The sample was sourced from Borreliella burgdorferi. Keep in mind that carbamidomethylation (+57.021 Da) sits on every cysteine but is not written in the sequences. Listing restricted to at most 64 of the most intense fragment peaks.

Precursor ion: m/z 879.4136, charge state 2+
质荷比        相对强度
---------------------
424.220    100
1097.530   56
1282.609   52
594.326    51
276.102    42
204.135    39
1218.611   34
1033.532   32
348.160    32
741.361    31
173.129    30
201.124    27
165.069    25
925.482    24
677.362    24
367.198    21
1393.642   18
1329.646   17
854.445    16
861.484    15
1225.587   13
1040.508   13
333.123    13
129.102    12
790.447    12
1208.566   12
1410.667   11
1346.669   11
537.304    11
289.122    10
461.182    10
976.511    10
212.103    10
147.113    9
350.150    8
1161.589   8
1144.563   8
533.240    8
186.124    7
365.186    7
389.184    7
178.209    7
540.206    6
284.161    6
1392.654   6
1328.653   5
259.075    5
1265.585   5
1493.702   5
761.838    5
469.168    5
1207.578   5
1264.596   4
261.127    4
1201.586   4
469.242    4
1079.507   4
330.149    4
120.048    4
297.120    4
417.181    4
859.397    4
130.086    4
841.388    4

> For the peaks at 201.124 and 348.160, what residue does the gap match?
The gap comes to 147.036. The residue that fits is methionine (M) with oxidation, residue mass 147.035.

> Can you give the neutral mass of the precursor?
1756.813 Da, found by subtracting 1.00728 from the m/z and multiplying the difference by 2.

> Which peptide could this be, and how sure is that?
- SIM(ox)QGQGDALM(ox)GIGYGK	near certain, 99%

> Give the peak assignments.
m/z 129.10: y1-H2O
m/z 130.09: y1-NH3
m/z 147.11: y1
m/z 173.13: a2
m/z 186.12: y2-H2O
m/z 201.12: b2
m/z 204.14: y2
m/z 261.13: int. IM(ox)
m/z 276.10: int. M(ox)Q
m/z 284.16: b3-CH4SO
m/z 330.15: b3-H2O
m/z 333.12: int. M(ox)QG
m/z 348.16: b3
m/z 367.20: y3
m/z 389.18: int. IM(ox)Q
m/z 424.22: y4
m/z 461.18: int. M(ox)QGQ
m/z 469.24: b5-CH4SO
m/z 533.24: b5
m/z 537.30: y5
m/z 594.33: y6
m/z 677.36: y7-CH4SO
m/z 741.36: y7
m/z 790.45: y8-CH4SO
m/z 854.45: y8
m/z 861.48: y9-CH4SO
m/z 925.48: y9
m/z 976.51: y10-CH4SO
m/z 1033.53: y11-CH4SO
m/z 1040.51: y10
m/z 1097.53: y11
m/z 1161.59: y12-CH4SO
m/z 1207.58: y12-H2O
m/z 1208.57: y12-NH3
m/z 1218.61: y13-CH4SO
m/z 1225.59: y12
m/z 1264.60: y13-H2O
m/z 1265.59: y13-NH3
m/z 1282.61: y13
m/z 1346.67: y14-CH4SO
m/z 1392.65: y14-H2O
m/z 1393.64: y14-NH3
m/z 1410.67: y14
m/z 1493.70: y15-CH4SO

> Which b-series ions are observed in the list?
b2, b3 and b5.

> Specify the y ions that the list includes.
y1, y2, y3, y4, y5, y6, y7, y8, y9, y10, y11, y12, y13 and y14.